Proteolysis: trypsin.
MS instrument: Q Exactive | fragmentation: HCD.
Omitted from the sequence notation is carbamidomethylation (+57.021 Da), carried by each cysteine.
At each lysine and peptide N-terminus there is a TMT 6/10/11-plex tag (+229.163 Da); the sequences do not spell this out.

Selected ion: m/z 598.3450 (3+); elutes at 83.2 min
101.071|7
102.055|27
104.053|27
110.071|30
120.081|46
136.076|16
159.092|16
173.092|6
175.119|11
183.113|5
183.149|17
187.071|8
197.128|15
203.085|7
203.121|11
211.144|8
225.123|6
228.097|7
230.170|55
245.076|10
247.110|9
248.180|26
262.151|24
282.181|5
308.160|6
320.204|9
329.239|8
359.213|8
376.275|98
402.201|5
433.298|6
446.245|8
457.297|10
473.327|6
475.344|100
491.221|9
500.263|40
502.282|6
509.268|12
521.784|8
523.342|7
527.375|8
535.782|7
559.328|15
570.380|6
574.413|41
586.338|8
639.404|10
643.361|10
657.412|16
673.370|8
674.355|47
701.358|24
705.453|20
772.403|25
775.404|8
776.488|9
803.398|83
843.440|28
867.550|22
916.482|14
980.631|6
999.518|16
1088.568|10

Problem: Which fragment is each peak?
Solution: y1 (376.275), y2 (475.344), y3 (574.413), y4 (705.453), y5 (776.488), b1 (359.213), b2 (446.245), b3 (559.328), b4 (674.355), b5 (803.398), b6 (916.482), b8 (1088.568), b7-H2O (999.518), a5 (775.404), internal-TA (173.092), internal-AM (203.085), internal-DE (245.076), Imm-E (102.055), Imm-M (104.053), whole tag (230.170)

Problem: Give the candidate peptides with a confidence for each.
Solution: ESLDELTAMVVK
Estimated probability: 99%

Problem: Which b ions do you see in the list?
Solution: b1, b2, b3, b4, b5, b6 and b8.

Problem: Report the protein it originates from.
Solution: Insulin-degrading enzyme (IDE, A0A669EG68), residues 257 to 268.

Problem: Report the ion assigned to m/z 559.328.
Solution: Ion b3 is the peak at m/z 559.328: the first 3 residues (ESL), charge 1+.